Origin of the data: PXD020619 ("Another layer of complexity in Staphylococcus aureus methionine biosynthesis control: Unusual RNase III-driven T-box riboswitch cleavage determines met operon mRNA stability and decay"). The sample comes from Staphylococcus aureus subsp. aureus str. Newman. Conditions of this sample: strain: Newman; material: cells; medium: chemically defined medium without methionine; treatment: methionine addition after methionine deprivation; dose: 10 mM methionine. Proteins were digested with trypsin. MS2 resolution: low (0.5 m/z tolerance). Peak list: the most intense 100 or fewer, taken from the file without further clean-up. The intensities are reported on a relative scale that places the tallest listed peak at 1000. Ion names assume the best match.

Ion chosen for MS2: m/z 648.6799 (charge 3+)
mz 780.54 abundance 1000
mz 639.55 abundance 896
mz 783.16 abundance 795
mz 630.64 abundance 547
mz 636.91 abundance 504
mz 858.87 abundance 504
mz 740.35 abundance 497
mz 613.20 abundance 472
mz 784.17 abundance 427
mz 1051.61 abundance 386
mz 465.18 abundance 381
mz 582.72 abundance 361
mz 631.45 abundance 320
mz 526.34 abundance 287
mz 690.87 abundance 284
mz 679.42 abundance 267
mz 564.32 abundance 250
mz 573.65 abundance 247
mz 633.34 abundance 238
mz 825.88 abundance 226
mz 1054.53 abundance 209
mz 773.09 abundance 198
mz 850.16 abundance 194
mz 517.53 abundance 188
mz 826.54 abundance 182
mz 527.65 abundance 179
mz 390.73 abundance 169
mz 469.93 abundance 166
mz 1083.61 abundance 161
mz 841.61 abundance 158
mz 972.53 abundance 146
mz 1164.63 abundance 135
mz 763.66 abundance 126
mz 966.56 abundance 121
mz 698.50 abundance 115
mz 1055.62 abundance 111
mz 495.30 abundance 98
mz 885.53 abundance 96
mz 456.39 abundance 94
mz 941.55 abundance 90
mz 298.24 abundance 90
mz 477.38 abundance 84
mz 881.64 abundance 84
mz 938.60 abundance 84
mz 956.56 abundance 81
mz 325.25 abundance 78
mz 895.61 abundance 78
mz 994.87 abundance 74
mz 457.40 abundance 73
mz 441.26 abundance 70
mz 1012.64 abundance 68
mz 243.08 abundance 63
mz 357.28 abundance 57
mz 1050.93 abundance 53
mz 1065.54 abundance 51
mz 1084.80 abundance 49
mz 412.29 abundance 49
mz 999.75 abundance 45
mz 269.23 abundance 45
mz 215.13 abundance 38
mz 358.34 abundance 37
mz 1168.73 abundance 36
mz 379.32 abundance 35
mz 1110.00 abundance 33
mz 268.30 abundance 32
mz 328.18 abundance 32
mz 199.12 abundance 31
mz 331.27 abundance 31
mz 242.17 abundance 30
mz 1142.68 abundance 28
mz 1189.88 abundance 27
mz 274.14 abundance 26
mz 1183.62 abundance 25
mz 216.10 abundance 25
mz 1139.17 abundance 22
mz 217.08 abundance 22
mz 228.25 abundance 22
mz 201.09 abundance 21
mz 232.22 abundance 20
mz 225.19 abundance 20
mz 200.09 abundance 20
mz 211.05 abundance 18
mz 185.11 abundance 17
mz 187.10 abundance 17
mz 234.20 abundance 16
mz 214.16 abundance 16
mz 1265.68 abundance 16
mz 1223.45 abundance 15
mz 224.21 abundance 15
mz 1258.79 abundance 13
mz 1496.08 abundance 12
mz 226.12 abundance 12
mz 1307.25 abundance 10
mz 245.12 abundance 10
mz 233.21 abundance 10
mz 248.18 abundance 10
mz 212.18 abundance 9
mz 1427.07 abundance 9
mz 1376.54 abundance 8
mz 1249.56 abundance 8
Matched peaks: b_2 (228.25) | y_2 (269.23) | b_3 (357.28) | y_7^2+ (390.73) | b_7^2+ (412.29) | y_4 (465.18) | b_8^2+ (469.93) | b_9-H2O^2+ (517.53) | b_9^2+ (526.34) | y_5 (564.32) | b_10^2+ (582.72) | b_11^2+ (633.34) | y_6 (679.42) | b_12^2+ (690.87) | b_13^2+ (740.35) | y_7 (780.54) | y_15-H2O^2+ (850.16) | y_15^2+ (858.87) | b_16^2+ (895.61) | b_8 (938.60) | b_9 (1051.61) | b_10 (1164.63) | b_11 (1265.68)
Interpretation: NLESQK[+8.0142]DDLITDVPVNK[+8.0142] (prob. 99%)
Chemical formula: C70[13C]12H138N18[15N]4O31; Calculated monoisotopic mass: 1943.0182 Da; Precursor mass error: -0.2 ppm; Intensity explained: 41%; Backbone bonds with an ion: 11 of 16; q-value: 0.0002; From protein: ABC transporter, substrate-binding protein (NWMN_0173, A0A0H3KDN6); Residues: 217-233; Observed mass: 1943.018 Da; Order taken from the database: N1-L2, S4-D7, P14-V15